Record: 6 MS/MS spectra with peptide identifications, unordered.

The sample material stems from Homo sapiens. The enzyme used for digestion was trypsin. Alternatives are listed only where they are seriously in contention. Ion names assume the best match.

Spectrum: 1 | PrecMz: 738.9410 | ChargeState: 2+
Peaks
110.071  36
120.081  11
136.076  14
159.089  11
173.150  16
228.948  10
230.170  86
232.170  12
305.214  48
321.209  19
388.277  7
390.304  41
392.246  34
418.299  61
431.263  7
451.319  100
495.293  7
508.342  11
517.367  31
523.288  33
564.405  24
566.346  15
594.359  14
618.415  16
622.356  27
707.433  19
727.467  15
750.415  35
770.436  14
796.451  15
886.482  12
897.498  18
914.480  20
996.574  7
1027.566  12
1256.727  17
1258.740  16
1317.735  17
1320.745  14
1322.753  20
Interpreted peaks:
y1+: 451.32
y2+: 564.41
y3+: 727.47
b1+: 392.25
b2+: 523.29
b3+: 622.36
b4+: 750.42
a2+: 495.29
a3+: 594.36
immonium Y: 136.08
cleaved tag: 305.21
Sequences that fit:
#1 (tmtpro)-SMVQYLK(tmtpro) | 99%
Precursor error: +0.5 ppm | Backbone bonds with an ion: 6 of 6 | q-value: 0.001

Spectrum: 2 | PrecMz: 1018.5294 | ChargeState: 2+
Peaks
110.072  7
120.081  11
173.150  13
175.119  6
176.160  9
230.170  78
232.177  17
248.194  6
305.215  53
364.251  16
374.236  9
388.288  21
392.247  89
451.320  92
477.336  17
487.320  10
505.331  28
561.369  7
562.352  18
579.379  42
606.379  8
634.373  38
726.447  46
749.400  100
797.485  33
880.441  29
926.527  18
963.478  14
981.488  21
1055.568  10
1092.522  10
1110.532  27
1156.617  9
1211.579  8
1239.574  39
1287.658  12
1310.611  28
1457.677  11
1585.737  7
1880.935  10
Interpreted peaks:
y1+: 451.32
y2+: 579.38
y3+: 726.45
y4+: 797.49
y5+: 926.53
y6+: 1055.57
y7+: 1156.62
y8+: 1287.66
b1+: 392.25
b2+: 505.33
b3+: 634.37
b4+: 749.40
b5+: 880.44
b6+: 981.49
b7+: 1110.53
b8+: 1239.57
b9+: 1310.61
b10+: 1457.68
b11+: 1585.74
y2-H2O+: 561.37
y2-NH3+: 562.35
b2-H2O+: 487.32
b6-H2O+: 963.48
b7-H2O+: 1092.52
a1+: 364.25
a2+: 477.34
a3+: 606.38
a8+: 1211.58
immonium F: 120.08
cleaved tag: 305.22
Sequences that fit:
#1 (tmtpro)-SIEDMTEEAFQK(tmtpro) | 99%
Precursor error: +0.7 ppm | Backbone bonds with an ion: 11 of 11 | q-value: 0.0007

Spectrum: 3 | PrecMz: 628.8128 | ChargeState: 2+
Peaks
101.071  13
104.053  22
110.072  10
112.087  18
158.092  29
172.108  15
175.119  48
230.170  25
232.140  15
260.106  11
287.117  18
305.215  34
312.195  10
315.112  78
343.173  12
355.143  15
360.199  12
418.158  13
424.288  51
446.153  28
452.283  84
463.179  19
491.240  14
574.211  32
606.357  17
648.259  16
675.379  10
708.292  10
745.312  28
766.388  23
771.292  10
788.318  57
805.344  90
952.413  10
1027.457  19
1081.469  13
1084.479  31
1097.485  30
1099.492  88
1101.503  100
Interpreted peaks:
y1+: 175.12
y2+: 232.14
y3+: 360.20
y4+: 491.24
y6+: 708.29
y7+: 805.34
b1+: 452.28
b3+: 606.36
b4+: 766.39
y1-NH3+: 158.09
y3-NH3+: 343.17
y7-NH3+: 788.32
a1+: 424.29
MQ internal: 260.11
PGC(cam) internal: 315.11
PGC(cam)M internal: 446.15
PGC(cam)MQ internal: 574.21
immonium Q: 101.07
immonium M: 104.05
immonium R-NH3: 112.09
cleaved tag: 305.22
Sequences that fit:
#1 (tmtpro)-FPGC(cam)MQGR | 99%
Precursor error: -1.3 ppm | Backbone bonds with an ion: 7 of 7 | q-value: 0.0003

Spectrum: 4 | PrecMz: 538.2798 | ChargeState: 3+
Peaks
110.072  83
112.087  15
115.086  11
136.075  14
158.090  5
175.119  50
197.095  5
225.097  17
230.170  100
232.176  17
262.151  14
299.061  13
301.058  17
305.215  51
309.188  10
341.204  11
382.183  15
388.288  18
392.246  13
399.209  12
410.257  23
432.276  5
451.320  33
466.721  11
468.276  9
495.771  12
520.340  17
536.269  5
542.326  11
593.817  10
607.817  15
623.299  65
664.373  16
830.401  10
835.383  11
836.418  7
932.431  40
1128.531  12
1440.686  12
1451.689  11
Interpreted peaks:
y1+: 175.12
y2+: 262.15
y3+: 399.21
y4+: 536.27
y5+: 623.30
y7+: 835.38
y8+: 932.43
y8++: 466.72
b1+: 468.28
b3++: 341.20
b6++: 495.77
b8++: 607.82
y1-NH3+: 158.09
y3-NH3+: 382.18
y10-NH3+: 1128.53
b3-NH3+: 664.37
SH internal: 225.10
immonium H: 110.07
immonium R-NH3: 112.09
immonium Y: 136.08
cleaved tag: 305.22
Sequences that fit:
#1 (tmtpro)-YGRPPDSHHSR | 99%
Precursor error: -0.9 ppm | Backbone bonds with an ion: 8 of 10 | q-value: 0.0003

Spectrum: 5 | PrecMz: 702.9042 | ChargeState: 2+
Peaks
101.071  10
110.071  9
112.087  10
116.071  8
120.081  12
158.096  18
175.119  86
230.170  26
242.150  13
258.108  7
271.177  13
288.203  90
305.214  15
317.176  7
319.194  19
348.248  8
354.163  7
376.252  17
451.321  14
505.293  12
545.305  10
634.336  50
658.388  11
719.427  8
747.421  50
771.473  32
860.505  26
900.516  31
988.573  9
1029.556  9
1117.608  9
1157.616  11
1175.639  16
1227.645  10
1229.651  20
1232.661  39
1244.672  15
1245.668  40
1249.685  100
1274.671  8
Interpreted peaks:
y1+: 175.12
y2+: 288.20
y4+: 545.31
y5+: 658.39
y6+: 771.47
y7+: 900.52
y8+: 1029.56
b1+: 376.25
b2+: 505.29
b3+: 634.34
b4+: 747.42
b5+: 860.51
b6+: 988.57
b7+: 1117.61
y2-NH3+: 271.18
a4+: 719.43
LQ internal: 242.15
QE internal: 258.11
immonium Q: 101.07
immonium R-NH3: 112.09
cleaved tag: 305.21
Sequences that fit:
#1 (tmtpro)-AEELLQELR | 99%
Precursor error: -0.5 ppm | Backbone bonds with an ion: 8 of 8 | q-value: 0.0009

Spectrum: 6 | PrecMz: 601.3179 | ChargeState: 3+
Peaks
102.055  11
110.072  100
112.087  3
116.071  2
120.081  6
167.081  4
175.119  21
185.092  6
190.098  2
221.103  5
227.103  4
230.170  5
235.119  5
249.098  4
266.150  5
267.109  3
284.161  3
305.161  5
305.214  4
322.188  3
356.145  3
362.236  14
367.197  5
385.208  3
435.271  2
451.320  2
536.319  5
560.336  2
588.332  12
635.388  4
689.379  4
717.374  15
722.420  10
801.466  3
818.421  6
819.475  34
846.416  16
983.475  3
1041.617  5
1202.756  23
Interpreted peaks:
y1+: 175.12
y2+: 322.19
y3+: 435.27
y4+: 536.32
y5+: 635.39
y6+: 722.42
y7+: 819.48
b1+: 362.24
b3+: 588.33
b4+: 717.37
b5+: 846.42
b6+: 983.48
y2-NH3+: 305.16
y7-H2O+: 801.47
a3+: 560.34
a4+: 689.38
a5+: 818.42
PS-H2O internal: 167.08
PS internal: 185.09
PE internal: 227.10
HP internal: 235.12
EH-H2O internal: 249.10
PSV-H2O internal: 266.15
EH internal: 267.11
PSV internal: 284.16
PEE internal: 356.15
PSVT internal: 385.21
immonium E: 102.06
immonium H: 110.07
immonium R-NH3: 112.09
immonium F: 120.08
cleaved tag: 305.21
Sequences that fit:
#1 (tmtpro)-GPEEEHPSVTLFR | 99%
Precursor error: -0.7 ppm | Backbone bonds with an ion: 11 of 12 | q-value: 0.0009